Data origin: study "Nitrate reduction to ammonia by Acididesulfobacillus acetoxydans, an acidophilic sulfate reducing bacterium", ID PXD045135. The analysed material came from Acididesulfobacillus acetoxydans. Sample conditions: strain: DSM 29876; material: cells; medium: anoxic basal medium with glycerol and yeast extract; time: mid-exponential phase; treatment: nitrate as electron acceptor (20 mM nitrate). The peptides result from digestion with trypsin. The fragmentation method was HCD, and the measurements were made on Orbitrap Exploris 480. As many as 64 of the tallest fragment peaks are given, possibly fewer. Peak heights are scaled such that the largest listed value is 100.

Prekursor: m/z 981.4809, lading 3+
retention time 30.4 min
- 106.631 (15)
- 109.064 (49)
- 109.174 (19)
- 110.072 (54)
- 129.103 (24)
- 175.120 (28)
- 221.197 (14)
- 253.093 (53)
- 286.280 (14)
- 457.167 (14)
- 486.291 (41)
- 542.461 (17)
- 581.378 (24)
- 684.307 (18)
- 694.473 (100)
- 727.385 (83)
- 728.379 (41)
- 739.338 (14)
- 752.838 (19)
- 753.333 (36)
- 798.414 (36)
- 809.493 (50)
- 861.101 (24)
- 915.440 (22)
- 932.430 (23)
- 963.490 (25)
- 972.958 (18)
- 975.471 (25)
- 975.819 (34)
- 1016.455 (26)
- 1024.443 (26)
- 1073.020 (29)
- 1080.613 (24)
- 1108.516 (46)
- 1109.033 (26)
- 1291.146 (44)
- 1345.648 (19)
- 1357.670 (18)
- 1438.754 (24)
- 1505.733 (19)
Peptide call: HDLSSTDMHPFVHPFN(+0.98)PAIAPPWEAK, toss-up, 55% or something else, toss-up, 45%
Measured neutral mass: 2941.421 Da
Assigned peaks: 727.385 is y6, 110.072 is Imm-H, 253.093 is b2, 1108.516 is b20^2, 798.414 is y7, 1016.455 is b18^2, 975.471 is prec-H2O^3, 129.103 is y1-H2O, 1345.648 is y24^2, 752.838 is b13^2, 684.307 is b12^2